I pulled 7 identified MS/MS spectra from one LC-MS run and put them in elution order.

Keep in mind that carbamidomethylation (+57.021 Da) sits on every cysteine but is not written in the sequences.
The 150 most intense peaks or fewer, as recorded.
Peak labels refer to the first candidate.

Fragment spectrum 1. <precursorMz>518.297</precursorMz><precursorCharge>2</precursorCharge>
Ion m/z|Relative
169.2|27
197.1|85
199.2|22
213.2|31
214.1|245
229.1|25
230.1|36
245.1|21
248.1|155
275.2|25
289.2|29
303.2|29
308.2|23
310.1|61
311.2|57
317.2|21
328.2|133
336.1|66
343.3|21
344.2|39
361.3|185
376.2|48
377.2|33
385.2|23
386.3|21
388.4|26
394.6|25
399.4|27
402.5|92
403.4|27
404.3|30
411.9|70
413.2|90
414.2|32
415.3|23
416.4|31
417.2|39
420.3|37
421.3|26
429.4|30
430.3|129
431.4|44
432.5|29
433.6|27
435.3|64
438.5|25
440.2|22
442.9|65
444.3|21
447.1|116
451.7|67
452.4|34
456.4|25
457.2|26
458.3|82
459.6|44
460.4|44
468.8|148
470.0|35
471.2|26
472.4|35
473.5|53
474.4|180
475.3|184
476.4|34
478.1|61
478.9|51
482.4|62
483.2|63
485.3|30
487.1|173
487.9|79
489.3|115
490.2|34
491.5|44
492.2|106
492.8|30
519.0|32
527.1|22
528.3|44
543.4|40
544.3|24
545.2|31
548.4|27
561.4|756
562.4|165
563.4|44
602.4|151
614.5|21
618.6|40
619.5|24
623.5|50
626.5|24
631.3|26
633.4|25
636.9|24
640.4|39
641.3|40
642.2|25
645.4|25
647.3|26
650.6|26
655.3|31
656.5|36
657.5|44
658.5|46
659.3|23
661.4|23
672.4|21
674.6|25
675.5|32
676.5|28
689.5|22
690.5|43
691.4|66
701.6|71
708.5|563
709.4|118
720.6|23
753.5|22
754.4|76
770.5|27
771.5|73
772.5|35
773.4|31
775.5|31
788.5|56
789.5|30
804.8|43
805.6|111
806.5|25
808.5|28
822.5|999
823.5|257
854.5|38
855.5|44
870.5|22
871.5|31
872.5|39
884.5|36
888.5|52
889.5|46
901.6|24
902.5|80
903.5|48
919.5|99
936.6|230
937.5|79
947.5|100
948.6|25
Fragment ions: b2-NH3 197.1; b2 214.1; y2 248.1; b3 328.2; y3 361.3; y4-H2O 456.4; b4-NH3 458.3; y8 2+ 468.8; y4 474.4; b4 475.3; b4 isotope 476.4; y5-H2O 543.4; b5-NH3 545.2; y5 561.4; b6 675.5; y6-H2O 690.5; y6 708.5; y6 isotope 709.4; b7-H2O 770.5; b7-NH3 771.5; b7-NH3 isotope 772.5; b7 788.5; b7 isotope 789.5; y7-NH3 805.6; y7-NH3 isotope 806.5; y7 822.5; y7 isotope 823.5; b8-H2O 871.5; b8-NH3 872.5; y8-NH3 919.5; y8 936.6; y8 isotope 937.5
Leading candidate: VNNFSLLTK
Posterior probability: 99%
Elemental formula: C47H78N12O14

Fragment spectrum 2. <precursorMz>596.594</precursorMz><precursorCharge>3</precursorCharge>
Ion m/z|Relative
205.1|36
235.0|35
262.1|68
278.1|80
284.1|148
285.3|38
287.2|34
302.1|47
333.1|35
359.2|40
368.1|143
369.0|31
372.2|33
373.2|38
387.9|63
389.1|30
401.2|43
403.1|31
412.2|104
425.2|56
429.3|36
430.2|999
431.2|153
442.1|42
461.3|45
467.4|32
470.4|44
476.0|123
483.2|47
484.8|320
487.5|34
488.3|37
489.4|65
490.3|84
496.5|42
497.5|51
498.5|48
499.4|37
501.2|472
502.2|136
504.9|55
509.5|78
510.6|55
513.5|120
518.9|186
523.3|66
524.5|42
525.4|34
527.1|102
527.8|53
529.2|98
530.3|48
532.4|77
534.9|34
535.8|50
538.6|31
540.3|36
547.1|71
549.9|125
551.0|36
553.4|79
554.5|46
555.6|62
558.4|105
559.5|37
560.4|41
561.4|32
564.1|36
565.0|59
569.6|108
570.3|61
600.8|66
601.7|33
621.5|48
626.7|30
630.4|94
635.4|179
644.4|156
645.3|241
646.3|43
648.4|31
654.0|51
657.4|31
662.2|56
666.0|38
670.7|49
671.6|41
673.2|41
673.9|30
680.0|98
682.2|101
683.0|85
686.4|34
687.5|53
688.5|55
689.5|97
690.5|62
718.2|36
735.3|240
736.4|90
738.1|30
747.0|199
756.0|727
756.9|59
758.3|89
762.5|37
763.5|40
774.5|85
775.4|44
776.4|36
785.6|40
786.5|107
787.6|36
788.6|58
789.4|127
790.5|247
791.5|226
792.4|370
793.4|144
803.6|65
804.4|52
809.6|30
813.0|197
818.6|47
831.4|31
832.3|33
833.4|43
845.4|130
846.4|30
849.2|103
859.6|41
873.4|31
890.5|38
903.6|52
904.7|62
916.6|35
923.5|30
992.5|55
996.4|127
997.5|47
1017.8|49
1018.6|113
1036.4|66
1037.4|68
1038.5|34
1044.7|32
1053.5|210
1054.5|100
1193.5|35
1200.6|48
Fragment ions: y2 262.1; b2 278.1; y3 333.1; y4-H2O 412.2; y4 430.2; y4 isotope 431.2; y5 501.2; y5 isotope 502.2; b9 2+ 527.1; b11-H2O 2+ 635.4; b11 2+ 644.4; b12 2+ 680.0; y13 2+ 682.2; y7 735.3; y7 isotope 736.4; y14-H2O 2+ 747.0; y14 2+ 756.0; y8 792.4; y8 isotope 793.4; y15 2+ 813.0; b7 849.2; b8 996.4; b8 isotope 997.5; b9 1053.5
Leading candidate: YNFGHDDFGFSAPADK
Posterior probability: 99%
Elemental formula: C82H106N20O26

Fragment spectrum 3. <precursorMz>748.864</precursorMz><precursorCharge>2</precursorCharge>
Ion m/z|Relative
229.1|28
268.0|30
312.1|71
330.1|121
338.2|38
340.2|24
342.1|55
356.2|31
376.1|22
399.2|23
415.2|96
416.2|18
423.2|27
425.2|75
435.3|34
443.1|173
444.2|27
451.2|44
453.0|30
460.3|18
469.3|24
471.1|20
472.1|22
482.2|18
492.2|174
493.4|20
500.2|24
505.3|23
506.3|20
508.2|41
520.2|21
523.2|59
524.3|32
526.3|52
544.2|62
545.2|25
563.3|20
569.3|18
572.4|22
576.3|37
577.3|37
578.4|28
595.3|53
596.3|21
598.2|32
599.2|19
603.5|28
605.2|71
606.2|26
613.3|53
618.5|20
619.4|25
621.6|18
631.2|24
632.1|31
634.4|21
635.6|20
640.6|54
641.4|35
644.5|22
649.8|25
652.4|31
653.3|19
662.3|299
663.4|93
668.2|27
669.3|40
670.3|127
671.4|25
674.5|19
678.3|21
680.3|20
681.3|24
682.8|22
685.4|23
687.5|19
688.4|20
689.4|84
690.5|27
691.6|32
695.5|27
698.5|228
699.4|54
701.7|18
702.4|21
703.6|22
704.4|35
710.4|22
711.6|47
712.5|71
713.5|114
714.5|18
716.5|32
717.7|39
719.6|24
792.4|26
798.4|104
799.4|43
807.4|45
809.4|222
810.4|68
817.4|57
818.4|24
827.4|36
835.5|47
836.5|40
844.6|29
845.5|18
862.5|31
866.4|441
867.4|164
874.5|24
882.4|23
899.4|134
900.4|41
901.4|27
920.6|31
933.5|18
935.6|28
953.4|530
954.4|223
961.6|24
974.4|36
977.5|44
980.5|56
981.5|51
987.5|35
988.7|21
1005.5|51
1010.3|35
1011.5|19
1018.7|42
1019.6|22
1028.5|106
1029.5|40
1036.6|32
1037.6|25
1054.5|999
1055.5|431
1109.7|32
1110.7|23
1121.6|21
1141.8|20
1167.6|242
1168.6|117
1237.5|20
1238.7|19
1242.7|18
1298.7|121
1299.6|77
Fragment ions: b3-H2O 312.1; b3 330.1; a4 415.2; b4-H2O 425.2; y3 435.3; b4 443.1; b4 isotope 444.2; y4 492.2; b5-H2O 526.3; b5 544.2; b5 isotope 545.2; y5 605.2; y5 isotope 606.2; b6-H2O 613.3; y6 662.3; y6 isotope 663.4; b7-H2O 670.3; b7-H2O isotope 671.4; y13-H2O 2+ 689.4; y13 2+ 698.5; y7 809.4; y7 isotope 810.4; b8-H2O 817.4; b8-H2O isotope 818.4; y8 866.4; y8 isotope 867.4; b9-H2O 874.5; y9 953.4; y9 isotope 954.4; b10-H2O 987.5; b10 1005.5; y10 1054.5; y10 isotope 1055.5; y11 1167.6; y11 isotope 1168.6; y12 1298.7; y12 isotope 1299.6
Leading candidate: TPMITSGFGLGMER
Posterior probability: 99%
Elemental formula: C64H105N17O20S2

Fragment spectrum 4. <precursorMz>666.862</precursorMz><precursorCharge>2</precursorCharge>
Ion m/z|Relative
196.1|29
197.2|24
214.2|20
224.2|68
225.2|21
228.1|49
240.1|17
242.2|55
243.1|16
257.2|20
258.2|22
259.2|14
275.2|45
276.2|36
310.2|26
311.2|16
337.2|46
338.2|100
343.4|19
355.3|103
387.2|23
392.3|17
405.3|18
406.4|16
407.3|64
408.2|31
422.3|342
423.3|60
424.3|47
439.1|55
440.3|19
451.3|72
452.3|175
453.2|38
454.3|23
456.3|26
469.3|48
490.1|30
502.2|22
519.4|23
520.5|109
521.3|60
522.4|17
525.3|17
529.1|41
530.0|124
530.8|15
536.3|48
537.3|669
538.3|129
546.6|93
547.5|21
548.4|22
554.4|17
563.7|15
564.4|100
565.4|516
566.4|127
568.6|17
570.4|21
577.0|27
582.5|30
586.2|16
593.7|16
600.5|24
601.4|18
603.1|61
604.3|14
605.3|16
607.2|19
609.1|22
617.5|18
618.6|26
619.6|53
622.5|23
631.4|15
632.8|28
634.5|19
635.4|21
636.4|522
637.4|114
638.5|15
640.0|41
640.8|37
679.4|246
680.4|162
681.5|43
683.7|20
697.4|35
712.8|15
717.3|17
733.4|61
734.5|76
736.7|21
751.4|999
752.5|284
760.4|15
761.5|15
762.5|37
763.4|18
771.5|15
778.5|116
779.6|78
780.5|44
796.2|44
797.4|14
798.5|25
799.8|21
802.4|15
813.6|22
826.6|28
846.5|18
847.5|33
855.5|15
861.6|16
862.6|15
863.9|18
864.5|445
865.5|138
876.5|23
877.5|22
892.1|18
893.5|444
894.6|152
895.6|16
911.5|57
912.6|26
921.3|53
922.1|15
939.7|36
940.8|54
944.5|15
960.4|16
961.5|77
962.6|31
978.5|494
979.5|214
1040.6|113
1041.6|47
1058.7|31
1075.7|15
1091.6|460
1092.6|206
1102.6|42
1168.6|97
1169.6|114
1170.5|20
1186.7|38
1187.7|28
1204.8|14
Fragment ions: a2 214.2; b2-H2O 224.2; b2 242.2; y2-H2O 257.2; y2-NH3 258.2; y2 275.2; b3-H2O 337.2; b3-NH3 338.2; b3 355.3; y3 422.3; y3 isotope 423.3; b4-H2O 451.3; b4-NH3 452.3; b4-NH3 isotope 453.2; b4 469.3; y4-H2O 519.4; y4 537.3; y4 isotope 538.3; y9 2+ 546.6; b5-H2O 564.4; b5-NH3 565.4; b5-NH3 isotope 566.4; b5 582.5; y5 636.4; y5 isotope 637.4; b6-H2O 679.4; b6 697.4; y6-H2O 733.4; y6 751.4; y6 isotope 752.5; b7-H2O 778.5; y7-NH3 847.5; y7 864.5; y7 isotope 865.5; b8-H2O 893.5; b8-H2O isotope 894.6; b8 911.5; b8 isotope 912.6; y8-NH3 961.5; y8-NH3 isotope 962.6; y8 978.5; y8 isotope 979.5; b9-H2O 1040.6; b9 1058.7; y9 1091.6; y9 isotope 1092.6; b10-H2O 1168.6; b10-NH3 1169.6; b10-NH3 isotope 1170.5
Leading candidate: QLLNLDVDFQK
Posterior probability: 99%
Elemental formula: C60H97N15O19

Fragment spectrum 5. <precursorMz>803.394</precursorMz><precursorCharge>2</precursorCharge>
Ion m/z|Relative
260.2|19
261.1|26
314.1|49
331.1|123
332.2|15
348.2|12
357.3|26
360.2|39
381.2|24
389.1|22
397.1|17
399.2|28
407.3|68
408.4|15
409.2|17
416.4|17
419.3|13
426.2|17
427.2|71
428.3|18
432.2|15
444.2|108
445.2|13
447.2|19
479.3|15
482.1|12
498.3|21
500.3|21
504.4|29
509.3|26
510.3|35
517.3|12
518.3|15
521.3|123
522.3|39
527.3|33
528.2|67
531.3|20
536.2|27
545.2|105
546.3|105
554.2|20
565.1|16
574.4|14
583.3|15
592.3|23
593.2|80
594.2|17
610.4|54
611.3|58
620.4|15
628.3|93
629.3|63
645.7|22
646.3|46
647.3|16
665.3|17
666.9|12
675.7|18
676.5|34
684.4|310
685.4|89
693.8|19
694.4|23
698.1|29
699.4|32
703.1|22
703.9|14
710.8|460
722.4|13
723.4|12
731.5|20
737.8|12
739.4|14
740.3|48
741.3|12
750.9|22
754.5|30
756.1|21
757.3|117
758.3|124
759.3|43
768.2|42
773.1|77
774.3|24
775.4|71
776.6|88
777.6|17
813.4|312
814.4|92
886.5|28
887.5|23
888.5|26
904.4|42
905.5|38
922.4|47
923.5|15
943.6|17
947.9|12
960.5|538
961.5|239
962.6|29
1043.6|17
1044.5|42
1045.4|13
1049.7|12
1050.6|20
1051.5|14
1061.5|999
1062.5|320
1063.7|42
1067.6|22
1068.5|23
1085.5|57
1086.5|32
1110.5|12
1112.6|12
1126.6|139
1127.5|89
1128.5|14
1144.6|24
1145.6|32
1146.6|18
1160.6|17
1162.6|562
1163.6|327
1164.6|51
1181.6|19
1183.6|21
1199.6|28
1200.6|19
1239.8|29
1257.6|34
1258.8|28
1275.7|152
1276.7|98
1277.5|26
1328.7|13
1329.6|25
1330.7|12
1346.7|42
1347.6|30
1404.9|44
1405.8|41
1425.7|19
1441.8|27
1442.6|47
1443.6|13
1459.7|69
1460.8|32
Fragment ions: b3-NH3 314.1; b3 331.1; y3 407.3; y3 isotope 408.4; b4-NH3 427.2; b4-NH3 isotope 428.3; b4 444.2; b4 isotope 445.2; y4-NH3 504.4; y4 521.3; y4 isotope 522.3; b5-H2O 527.3; b5-NH3 528.2; b5 545.2; b6-H2O 628.3; b6 646.3; b6 isotope 647.3; y5 684.4; y5 isotope 685.4; b7-H2O 775.4; y6 813.4; y6 isotope 814.4; b8-H2O 904.4; b8 922.4; b8 isotope 923.5; y7 960.5; y7 isotope 961.5; y8-NH3 1044.5; y8-NH3 isotope 1045.4; y8 1061.5; y8 isotope 1062.5; b9-NH3 1068.5; b9 1085.5; b9 isotope 1086.5; y9-H2O 1144.6; y9-NH3 1145.6; y9-NH3 isotope 1146.6; y9 1162.6; y9 isotope 1163.6; b10 1199.6; b10 isotope 1200.6; y10-H2O 1257.6; y10-H2O isotope 1258.8; y10 1275.7; y10 isotope 1276.7; b11-NH3 1329.6; b11-NH3 isotope 1330.7; b11 1346.7; b11 isotope 1347.6; b12-NH3 1442.6; b12-NH3 isotope 1443.6; b12 1459.7; b12 isotope 1460.8
Leading candidate: SNELTTFEYNFIK
Posterior probability: 99%
Elemental formula: C74H108N16O24

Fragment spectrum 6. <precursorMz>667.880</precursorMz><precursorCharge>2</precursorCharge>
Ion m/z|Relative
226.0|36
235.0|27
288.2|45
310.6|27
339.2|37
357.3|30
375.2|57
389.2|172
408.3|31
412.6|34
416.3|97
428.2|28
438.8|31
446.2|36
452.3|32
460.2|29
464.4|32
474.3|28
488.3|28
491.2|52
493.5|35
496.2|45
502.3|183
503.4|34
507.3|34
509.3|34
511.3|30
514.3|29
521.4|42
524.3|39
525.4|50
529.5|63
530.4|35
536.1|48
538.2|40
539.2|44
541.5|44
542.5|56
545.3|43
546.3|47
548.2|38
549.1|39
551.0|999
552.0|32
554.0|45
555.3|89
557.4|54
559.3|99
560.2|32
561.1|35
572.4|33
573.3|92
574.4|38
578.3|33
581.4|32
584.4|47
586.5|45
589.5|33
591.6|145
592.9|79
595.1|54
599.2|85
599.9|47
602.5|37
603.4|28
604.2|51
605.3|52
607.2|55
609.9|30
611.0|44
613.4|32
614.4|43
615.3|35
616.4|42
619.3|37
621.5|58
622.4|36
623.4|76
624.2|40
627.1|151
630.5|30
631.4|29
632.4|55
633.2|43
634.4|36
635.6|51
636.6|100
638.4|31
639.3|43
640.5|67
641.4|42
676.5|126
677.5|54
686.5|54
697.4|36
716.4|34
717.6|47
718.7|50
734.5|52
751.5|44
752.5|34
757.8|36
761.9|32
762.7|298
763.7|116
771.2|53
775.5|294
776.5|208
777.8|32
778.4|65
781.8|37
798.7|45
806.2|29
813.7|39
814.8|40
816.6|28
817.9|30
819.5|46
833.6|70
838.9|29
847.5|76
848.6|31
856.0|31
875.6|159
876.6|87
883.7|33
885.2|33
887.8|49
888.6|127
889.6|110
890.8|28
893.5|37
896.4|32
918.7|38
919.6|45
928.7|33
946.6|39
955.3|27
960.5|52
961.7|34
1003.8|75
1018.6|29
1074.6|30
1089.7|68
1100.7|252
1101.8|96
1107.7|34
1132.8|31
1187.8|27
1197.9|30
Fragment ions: b2 235.0; y2 288.2; y3 389.2; b4 460.2; y4 502.3; y4 isotope 503.4; y9 2+ 551.0; b5-H2O 555.3; b5 573.3; b5 isotope 574.4; y6 762.7; y6 isotope 763.7; y7 875.6; y7 isotope 876.6; b8 946.6; y9 1100.7; y9 isotope 1101.8; y10 1187.8
Leading candidate: M[Oxidation]SPQILFLTLR
Posterior probability: 99%
Elemental formula: C61H103N15O16S

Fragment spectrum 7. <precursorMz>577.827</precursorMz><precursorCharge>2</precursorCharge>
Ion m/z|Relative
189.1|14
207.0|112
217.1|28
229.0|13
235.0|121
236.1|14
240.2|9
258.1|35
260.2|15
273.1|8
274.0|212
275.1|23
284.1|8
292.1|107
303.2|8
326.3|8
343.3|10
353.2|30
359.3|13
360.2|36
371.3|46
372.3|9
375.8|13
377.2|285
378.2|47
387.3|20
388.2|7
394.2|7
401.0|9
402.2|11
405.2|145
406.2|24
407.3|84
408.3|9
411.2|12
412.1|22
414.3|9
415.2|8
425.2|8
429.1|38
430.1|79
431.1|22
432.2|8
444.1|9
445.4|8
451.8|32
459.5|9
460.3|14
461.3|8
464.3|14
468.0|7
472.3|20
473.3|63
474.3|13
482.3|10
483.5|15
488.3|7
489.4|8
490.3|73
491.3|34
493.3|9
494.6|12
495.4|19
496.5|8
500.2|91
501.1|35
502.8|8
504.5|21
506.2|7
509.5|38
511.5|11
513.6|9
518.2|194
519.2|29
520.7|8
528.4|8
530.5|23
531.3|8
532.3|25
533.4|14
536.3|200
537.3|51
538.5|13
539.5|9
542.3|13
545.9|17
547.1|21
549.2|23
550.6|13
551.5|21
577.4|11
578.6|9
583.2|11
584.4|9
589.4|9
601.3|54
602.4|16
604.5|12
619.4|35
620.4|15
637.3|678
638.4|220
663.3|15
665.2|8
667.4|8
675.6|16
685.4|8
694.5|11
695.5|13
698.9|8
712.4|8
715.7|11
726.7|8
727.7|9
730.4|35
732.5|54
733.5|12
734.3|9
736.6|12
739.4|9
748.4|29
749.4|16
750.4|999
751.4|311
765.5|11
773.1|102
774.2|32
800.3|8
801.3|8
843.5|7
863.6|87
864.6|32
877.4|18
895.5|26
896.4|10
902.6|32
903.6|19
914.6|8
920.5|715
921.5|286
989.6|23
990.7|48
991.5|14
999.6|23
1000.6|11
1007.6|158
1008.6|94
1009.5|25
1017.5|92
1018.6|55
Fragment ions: a2 207.0; b2-H2O 217.1; b2 235.0; b3-H2O 274.0; b3 292.1; a4 377.2; b4-H2O 387.3; b4-H2O isotope 388.2; b4 405.2; b4 isotope 406.2; y3 407.3; y3 isotope 408.3; a5 490.3; b5 518.2; y4 536.3; y4 isotope 537.3; b6-H2O 601.3; b6-H2O isotope 602.4; y5 637.3; y5 isotope 638.4; b7-H2O 730.4; b7 748.4; b7 isotope 749.4; y6 750.4; y6 isotope 751.4; y7 863.6; y7 isotope 864.6; b8 895.5; b8 isotope 896.4; y8-H2O 902.6; y8-H2O isotope 903.6; y8 920.5; y8 isotope 921.5; y9-H2O 989.6; y9 1007.6
Leading candidate: FSGLLTEFLK
Posterior probability: 99%
Elemental formula: C56H87N11O15

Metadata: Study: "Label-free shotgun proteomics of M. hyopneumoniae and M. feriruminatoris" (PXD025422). Organisms in this study: Mesomycoplasma hyopneumoniae 232 and Mycoplasma feriruminatoris. Whole-proteome label-free shotgun comparison of a slow-growing mycoplasma (M. hyopneumoniae) and a fast-growing one (M. feriruminatoris) to study proteome features linked to growth rate. Cells of each species were grown in their own medium, lysed with urea or SDS buffer, with two biological replicates per condition and species. The sample: strain: 232; material: cells; medium: Hayflick medium without glucose with 0.5% sodium pyruvate; time: 48 h growth. Digestion: trypsin. Instrument: LTQ Orbitrap Velos; fragmentation: CID. The fragment scans are low resolution (about ±0.5 m/z).